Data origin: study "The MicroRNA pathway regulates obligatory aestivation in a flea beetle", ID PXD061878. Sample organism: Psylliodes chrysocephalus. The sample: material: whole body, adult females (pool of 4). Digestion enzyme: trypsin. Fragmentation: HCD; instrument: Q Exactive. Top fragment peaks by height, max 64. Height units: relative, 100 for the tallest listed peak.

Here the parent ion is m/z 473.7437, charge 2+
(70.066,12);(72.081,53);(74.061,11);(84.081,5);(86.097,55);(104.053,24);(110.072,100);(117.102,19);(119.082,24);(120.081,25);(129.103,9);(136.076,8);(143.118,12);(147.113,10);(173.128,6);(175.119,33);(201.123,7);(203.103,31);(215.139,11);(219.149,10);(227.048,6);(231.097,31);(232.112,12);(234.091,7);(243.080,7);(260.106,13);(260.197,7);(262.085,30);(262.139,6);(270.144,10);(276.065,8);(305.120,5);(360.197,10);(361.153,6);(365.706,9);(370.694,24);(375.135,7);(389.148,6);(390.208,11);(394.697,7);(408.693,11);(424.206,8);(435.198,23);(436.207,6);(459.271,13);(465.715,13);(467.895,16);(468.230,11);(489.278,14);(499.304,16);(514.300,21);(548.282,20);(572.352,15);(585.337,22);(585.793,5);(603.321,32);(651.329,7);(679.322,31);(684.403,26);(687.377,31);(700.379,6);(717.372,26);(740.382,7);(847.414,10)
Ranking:
1) VC(cam)DLVNAR [0.99]
Modified residues: carbamidomethylation on C2
Molecular formula: C38H67N13O13S
Theoretical neutral mass: 945.4702 Da
Error: +2.8 ppm
Matched intensity: 25%
Bonds covered: 6 of 7
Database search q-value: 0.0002
Residues whose order the peaks leave open: N6-A7
Fragment matches: 72.081 imm. V | 86.097 imm. L/I | 175.119 y1 | 232.112 a2 | 260.106 b2 | 360.197 y3 | 375.135 b3 | 389.148 C(cam)DL internal | 424.206 y7²⁺ | 459.271 y4 | 572.352 y5 | 687.377 y6 | 847.414 y7